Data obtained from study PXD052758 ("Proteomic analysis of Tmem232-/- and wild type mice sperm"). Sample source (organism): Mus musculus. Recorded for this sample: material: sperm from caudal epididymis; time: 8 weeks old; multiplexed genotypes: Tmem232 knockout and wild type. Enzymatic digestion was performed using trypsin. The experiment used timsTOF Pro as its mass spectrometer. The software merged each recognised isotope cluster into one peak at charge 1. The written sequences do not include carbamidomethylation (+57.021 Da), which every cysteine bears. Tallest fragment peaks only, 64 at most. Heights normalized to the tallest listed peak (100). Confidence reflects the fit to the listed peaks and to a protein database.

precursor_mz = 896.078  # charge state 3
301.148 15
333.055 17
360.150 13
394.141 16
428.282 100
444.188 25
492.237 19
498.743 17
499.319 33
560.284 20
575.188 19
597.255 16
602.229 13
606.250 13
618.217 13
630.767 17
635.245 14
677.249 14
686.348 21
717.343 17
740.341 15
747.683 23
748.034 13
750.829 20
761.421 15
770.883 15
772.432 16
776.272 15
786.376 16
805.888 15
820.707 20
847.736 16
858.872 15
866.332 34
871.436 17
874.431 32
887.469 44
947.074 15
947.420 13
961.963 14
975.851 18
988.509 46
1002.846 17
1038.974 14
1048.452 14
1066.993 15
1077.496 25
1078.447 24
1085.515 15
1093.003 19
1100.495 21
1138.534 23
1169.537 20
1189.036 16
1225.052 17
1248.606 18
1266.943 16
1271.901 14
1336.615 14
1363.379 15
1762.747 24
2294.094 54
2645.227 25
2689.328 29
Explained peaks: 428.28 -> y4; 499.32 -> y5; 772.43 -> y7; 887.47 -> y8; 988.51 -> y9; 1336.62 -> y12; 2294.09 -> y22; 866.33 -> b8; 1138.53 -> y22-H2O^2; 301.15 -> internal VSN; 360.15 -> internal SNAS
Candidate peptides:
* DYNPGSMTIVSNASCTTN[Deamidated]CLAPLAK (highly likely)
Theoretical neutral mass: 2685.2084 Da | Matched intensity: 29% | Taxon: Mus musculus | Measured neutral mass: 2685.212 Da | Residues whose order the peaks leave open: D1-N3, P4-T8, I9-A13, S14-T16, C19-L20, P22-K25